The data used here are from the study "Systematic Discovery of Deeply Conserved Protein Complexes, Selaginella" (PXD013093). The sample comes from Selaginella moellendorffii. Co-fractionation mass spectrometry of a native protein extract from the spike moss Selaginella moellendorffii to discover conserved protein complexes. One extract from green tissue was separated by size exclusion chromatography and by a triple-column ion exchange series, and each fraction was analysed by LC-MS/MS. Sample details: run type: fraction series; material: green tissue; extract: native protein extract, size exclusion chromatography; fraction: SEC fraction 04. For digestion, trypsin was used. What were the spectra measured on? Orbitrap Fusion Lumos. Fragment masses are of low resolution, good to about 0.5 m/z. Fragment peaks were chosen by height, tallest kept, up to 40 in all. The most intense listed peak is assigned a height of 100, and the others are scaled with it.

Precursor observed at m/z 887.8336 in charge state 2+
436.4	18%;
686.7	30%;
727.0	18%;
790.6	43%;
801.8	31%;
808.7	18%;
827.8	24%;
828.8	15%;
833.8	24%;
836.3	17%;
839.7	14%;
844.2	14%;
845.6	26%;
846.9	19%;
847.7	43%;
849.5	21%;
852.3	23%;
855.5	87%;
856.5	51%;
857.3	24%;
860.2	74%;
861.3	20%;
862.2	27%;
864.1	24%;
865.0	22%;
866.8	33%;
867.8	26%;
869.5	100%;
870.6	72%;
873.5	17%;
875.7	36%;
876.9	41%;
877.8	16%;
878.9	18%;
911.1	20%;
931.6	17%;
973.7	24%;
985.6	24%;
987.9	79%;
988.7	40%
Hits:
1. TM[Oxidation]DDDEM[Oxidation]DPEQFNR: 60%
Precursor neutral mass: 1773.653 Da
What each peak is: 436.4 (y3), 790.6 (y6), 878.9 (p-H2O²⁺), 985.6 (b8)